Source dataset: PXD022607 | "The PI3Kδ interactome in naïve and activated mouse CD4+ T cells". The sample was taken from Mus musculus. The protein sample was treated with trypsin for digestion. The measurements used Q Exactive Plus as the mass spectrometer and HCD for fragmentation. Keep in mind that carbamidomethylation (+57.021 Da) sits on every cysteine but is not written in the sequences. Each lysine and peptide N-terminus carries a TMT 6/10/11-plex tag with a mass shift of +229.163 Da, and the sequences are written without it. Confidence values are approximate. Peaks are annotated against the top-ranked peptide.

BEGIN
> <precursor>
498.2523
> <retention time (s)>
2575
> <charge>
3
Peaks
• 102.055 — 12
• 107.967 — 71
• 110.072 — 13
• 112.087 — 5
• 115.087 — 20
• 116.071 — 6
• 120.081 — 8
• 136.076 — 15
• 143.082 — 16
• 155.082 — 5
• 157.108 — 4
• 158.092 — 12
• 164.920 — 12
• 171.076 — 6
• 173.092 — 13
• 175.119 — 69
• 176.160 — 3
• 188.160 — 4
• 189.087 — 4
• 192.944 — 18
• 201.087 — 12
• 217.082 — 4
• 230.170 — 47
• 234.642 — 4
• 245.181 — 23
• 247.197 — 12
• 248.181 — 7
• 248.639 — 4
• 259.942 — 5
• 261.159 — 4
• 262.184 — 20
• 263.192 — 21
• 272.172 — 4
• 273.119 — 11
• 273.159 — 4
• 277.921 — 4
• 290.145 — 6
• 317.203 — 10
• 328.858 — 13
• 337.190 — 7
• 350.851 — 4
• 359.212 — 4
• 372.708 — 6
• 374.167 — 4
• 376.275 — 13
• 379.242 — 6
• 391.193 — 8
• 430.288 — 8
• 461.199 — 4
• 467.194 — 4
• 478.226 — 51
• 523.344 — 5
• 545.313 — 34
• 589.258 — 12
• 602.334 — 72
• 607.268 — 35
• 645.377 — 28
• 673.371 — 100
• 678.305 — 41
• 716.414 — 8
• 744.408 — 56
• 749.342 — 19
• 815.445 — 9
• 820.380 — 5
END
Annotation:
* 175.119 = y1
* 290.145 = y2
* 391.193 = y3
* 478.226 = y4
* 607.268 = y5
* 678.305 = y6
* 749.342 = y7
* 820.380 = y8
* 317.203 = b1
* 430.288 = b2
* 545.313 = b3
* 602.334 = b4
* 673.371 = b5
* 744.408 = b6
* 815.445 = b7
* 157.108 = y1-H2O
* 158.092 = y1-NH3
* 273.119 = y2-NH3
* 374.167 = y3-NH3
* 461.199 = y4-NH3
* 589.258 = y5-H2O
* 645.377 = a5
* 716.414 = a6
* 115.087 = internal AA-CO
* 143.082 = internal AA
* 171.076 = internal ST-H2O
* 173.092 = internal AE-CO
* 189.087 = internal ST
* 201.087 = internal AE
* 217.082 = internal ES
* 102.055 = immonium E
* 112.087 = immonium R-NH3
* 230.170 = tag ion
Likeliest peptide: SLDGAAAAESTDR, probability 0.99
PTMs: only the fixed ones | Calculated monoisotopic mass: 1491.7368 Da | Error: -1.2 ppm | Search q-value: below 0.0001 | Protein match: Protein 4.1 (Epb41, P48193) | Location: 543-555